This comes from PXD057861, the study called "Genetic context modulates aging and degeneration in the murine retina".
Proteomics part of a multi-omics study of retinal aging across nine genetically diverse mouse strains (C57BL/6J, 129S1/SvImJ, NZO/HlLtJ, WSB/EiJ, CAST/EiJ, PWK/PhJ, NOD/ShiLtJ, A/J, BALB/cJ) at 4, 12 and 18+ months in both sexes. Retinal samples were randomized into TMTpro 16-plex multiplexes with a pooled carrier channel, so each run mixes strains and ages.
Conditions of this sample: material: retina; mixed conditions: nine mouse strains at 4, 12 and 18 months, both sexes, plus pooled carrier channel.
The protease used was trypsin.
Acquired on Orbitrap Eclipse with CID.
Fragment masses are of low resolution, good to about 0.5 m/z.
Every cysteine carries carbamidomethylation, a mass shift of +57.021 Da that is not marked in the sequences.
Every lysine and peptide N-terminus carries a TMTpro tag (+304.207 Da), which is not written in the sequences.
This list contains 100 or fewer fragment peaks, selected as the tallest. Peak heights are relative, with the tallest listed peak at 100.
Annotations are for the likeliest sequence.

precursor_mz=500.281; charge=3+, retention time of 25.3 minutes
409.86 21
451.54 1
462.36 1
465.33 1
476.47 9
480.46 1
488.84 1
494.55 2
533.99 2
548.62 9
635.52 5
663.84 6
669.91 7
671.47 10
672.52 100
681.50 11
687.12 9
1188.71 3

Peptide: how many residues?
7 amino acid residues.

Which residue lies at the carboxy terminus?
K = lysine.

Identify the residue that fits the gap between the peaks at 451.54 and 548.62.
Gap 97.08: proline (P), residue mass 97.05.

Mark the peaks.
y1 451.54, y2 548.62, y4^2+ 409.86, b1 465.33, b3 681.50, b5^2+ 476.47, precursor-18^3+ 494.55

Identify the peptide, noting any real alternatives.
CSENRPK
Estimated confidence: confident
Lower-ranked matches: n/a

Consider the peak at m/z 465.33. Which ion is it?
It is b1 at m/z 465.33: the first residue (C), charge 1+.

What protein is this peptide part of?
High mobility group protein B2 (Hmgb2, P30681), residues 106 to 112.

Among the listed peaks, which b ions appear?
b1, b3 and b5.

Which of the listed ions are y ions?
y1, y2 and y4.